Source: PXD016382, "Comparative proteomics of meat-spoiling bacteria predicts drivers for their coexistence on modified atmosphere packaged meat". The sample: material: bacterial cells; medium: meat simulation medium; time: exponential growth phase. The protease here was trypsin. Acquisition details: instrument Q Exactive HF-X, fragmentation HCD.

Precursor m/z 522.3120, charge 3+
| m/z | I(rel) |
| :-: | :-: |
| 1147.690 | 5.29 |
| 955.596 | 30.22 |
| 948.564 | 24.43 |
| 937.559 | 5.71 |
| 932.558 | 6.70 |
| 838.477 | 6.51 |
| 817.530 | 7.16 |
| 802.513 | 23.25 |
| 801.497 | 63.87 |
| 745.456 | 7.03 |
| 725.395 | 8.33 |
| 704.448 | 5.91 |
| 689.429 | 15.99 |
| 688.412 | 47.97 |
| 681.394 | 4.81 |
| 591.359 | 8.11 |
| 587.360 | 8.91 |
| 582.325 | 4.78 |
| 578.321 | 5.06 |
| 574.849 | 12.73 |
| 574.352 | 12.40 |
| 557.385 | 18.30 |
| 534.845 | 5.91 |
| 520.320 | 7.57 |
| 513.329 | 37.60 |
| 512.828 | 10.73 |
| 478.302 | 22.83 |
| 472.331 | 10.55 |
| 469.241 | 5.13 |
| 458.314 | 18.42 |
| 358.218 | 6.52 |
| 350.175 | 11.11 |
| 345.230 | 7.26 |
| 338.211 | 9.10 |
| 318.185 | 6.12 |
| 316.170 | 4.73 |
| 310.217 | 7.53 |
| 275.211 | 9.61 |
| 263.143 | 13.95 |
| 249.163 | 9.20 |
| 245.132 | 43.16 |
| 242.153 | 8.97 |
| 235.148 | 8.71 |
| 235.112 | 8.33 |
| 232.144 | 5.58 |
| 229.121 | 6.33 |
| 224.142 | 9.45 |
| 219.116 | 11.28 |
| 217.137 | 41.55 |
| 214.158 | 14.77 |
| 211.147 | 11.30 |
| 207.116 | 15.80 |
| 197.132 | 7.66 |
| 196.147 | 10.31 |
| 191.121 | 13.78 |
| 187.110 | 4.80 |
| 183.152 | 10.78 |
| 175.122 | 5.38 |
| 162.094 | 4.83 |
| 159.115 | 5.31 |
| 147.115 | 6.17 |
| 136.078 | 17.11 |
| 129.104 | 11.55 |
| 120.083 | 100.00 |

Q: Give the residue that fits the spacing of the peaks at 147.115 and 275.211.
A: Observed 128.096, residue mass 128.095, matched to lysine (K).

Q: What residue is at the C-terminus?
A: K (lysine).

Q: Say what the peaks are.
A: y1+ +K 147.115, y2+ +K 275.211, y6+ 745.456, y8+ +PL 955.596, y8++ 478.302, y9++ +L 534.845, b2+ +FS 235.112, y1-H2O+ 129.104, b3-H2O+ 316.170, a2+ 207.116, SVY internal 350.175, PLEEL internal 582.325, PLEELV internal 681.394, immonium F 120.083, immonium Y 136.078

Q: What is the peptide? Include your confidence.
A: {"FSVYLPLEELVKK": "very high, 99%"}
Probable second peptide in the scan: PFITDILAR [z=2] - y1+ 175.122, b2+ 245.132, b3+ 358.218, y4+ 472.331, y5+ 587.360, y6+ 688.412, y7+ 801.497, y8+ 948.564